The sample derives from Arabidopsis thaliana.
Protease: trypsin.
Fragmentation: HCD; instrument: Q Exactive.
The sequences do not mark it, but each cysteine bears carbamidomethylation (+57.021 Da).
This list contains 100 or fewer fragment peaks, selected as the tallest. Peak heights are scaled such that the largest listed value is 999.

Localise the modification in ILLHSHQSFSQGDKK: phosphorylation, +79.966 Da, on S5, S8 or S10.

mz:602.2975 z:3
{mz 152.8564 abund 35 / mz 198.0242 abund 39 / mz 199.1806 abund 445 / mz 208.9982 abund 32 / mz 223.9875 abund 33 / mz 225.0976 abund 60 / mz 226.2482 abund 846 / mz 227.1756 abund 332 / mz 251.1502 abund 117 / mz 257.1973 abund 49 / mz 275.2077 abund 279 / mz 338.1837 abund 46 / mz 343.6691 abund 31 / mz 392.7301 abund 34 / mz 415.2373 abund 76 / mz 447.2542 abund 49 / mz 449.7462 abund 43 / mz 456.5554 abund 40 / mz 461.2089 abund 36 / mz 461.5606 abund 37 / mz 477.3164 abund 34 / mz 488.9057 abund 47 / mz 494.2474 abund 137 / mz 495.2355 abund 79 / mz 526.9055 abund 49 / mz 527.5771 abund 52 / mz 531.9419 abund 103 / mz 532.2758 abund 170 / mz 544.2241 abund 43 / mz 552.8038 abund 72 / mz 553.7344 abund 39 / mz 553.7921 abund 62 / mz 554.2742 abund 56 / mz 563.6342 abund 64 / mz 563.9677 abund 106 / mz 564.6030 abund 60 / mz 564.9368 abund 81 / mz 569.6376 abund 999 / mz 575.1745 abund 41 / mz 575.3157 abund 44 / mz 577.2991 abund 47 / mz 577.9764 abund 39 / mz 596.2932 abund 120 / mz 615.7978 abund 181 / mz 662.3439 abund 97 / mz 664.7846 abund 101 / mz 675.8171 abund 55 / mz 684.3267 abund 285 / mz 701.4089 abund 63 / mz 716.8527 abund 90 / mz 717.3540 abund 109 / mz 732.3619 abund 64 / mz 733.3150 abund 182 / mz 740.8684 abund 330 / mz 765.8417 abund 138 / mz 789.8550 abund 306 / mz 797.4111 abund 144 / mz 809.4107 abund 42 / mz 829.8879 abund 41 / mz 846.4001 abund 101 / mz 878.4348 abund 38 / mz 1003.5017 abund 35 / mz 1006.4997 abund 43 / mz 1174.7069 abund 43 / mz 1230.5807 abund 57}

A fit to y6 at 662.3439 and y7 at 809.4107 is obtained with S8 and not with S10. There is a fit between b7++ at 415.2373 and b6 at 701.4089 and S8, and none between b7++ at 415.2373 and b6 at 701.4089 and S5. S8 is the modified position, so the peptide reads ILLHSHQS[+79.9663]FSQGDKK.

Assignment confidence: 99%
Matched peaks:
| m/z | ion |
|---|---|
| 275.21 | y2 |
| 447.25 | y4 |
| 575.32 | y5 |
| 662.34 | y6 |
| 809.41 | y7 |
| 664.78 | y11++ |
| 733.32 | y12++ |
| 789.86 | y13++ |
| 526.91 | y13+++ |
| 846.40 | y14++ |
| 564.60 | y14+++ |
| 227.18 | b2 |
| 477.32 | b4 |
| 701.41 | b6 |
| 415.24 | b7++ |
| 1230.58 | b10 |
| 765.84 | b13++ |
| 829.89 | b14++ |
| 257.20 | y2-H2O |
| 878.43 | y8-H3PO4 |
| 1006.50 | y9-H3PO4 |
| 544.22 | y9-NH3++ |
| 684.33 | y12-H3PO4++ |
| 740.87 | y13-H3PO4++ |
| 797.41 | y14-H3PO4++ |
| 449.75 | b8-H3PO4++ |
| 716.85 | b13-H3PO4++ |
| 199.18 | a2 |
| 569.64 | parent-H3PO4+++ |
| 596.29 | parent-H2O+++ |
| 225.10 | int(HS) |
| 251.15 | int(LH) |
| 338.18 | int(LHS) |
| 564.94 | y14+++ isotope |
| 717.35 | b13-H3PO4++ isotope |